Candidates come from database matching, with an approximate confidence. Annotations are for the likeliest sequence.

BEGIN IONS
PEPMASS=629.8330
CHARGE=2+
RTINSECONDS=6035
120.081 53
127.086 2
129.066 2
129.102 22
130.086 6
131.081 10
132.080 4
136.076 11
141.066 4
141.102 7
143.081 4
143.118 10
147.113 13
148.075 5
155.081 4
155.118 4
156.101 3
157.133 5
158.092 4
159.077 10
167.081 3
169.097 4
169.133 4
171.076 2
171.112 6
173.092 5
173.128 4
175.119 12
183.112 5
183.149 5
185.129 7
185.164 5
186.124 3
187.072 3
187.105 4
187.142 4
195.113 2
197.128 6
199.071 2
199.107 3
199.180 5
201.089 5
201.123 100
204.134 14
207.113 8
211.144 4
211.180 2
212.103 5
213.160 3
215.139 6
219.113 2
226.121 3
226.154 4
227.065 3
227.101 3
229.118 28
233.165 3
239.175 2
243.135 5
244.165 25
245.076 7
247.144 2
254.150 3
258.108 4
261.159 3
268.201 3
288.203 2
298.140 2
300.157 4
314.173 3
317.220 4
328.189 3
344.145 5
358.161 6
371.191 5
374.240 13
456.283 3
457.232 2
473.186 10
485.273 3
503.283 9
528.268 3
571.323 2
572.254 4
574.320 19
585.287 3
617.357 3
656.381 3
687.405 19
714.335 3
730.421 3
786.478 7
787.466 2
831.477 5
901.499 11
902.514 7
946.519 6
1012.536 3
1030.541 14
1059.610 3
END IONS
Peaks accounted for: 147.113 y1, 204.134 y2, 317.220 y3, 374.240 y4, 503.283 y5, 574.320 y6, 687.405 y7, 786.478 y8, 901.499 y9, 1030.541 y10, 229.118 b2, 358.161 b3, 473.186 b4, 572.254 b5, 129.102 y1-H2O, 130.086 y1-NH3, 186.124 y2-H2O, 187.105 y2-NH3, 1012.536 y10-H2O, 201.123 a2, 258.108 internal AQ(deam)G, 300.157 internal Q(deam)GI, 314.173 internal IAQ(deam), 328.189 internal DVI, 344.145 internal EDV, 371.191 internal IAQ(deam)G, 457.232 internal IEDV
What it could be:
* N(deam)IEDVIAQ(deam)GIGK (confidence 99%)
Chemical formula: C54H91N13O21
Theoretical neutral mass: 1257.6452 Da
Share of listed intensity explained: 46%
Backbone bonds with an ion: 10 of 11
Taxon: Homo sapiens
Residues whose order the peaks leave open: N1-I2

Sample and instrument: The sample was sourced from Homo sapiens. Experimental condition: strain: HEK293T; material: cells; genotype: USP13 overexpression; medium: DMEM with 10% fetal bovine serum; time: 48 h after transfection. The sample was digested using trypsin. Note that the data were acquired on Q Exactive with HCD fragmentation.